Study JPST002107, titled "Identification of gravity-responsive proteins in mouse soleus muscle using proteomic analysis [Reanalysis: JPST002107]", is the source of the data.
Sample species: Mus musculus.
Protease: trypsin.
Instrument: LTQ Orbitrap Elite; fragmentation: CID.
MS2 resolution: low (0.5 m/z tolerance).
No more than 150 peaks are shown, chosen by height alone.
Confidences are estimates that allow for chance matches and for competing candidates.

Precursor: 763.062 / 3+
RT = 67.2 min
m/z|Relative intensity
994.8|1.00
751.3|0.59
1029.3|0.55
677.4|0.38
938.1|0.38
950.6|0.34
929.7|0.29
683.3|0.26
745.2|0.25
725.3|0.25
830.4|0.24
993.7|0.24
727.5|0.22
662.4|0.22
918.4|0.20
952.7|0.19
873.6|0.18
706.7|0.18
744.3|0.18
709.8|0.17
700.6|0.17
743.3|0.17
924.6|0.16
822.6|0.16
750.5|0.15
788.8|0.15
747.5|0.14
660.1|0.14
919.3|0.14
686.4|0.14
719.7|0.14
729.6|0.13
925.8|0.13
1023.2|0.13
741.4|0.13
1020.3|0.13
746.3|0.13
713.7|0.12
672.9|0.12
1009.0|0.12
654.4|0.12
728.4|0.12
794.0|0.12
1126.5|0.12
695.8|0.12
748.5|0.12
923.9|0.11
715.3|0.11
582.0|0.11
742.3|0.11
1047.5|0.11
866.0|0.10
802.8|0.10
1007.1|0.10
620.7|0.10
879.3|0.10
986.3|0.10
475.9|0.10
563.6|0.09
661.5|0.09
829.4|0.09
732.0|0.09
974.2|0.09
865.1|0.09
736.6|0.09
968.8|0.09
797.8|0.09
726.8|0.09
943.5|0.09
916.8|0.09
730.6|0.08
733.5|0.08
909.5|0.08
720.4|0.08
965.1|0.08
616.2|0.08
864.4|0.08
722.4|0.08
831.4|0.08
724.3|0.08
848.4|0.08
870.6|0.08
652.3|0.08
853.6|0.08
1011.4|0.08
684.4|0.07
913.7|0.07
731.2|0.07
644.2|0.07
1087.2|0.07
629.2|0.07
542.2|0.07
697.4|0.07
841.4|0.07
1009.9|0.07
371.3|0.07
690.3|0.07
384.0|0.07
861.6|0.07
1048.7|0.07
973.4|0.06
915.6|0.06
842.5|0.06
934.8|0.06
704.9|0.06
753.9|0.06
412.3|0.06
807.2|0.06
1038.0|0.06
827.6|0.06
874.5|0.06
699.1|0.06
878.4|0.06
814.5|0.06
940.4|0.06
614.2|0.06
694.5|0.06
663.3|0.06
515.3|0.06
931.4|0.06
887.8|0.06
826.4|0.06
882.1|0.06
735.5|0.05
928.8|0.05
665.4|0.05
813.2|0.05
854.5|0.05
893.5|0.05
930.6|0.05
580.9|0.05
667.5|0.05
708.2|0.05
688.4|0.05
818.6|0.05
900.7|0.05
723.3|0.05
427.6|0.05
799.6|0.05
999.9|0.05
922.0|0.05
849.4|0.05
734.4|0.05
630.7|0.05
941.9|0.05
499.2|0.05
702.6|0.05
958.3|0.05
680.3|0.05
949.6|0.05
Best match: IK[+58.0055]LEQQVDDLEGSLEQEKK
Estimated confidence: moderate, 70%
Observed mass: 2286.164 Da
Peak labels:
mz,ion
661.5,y5+
861.6,y7+ +SL
918.4,y8+ +G
1047.5,y9+ +E
695.8,y12++ +DDL
873.6,y15++ +QQV
938.1,y16++ +E
994.8,y17++ +L
542.2,b4+
620.7,b10++
1007.1,b17++
919.3,y8+ M+1
1048.7,y9+ M+1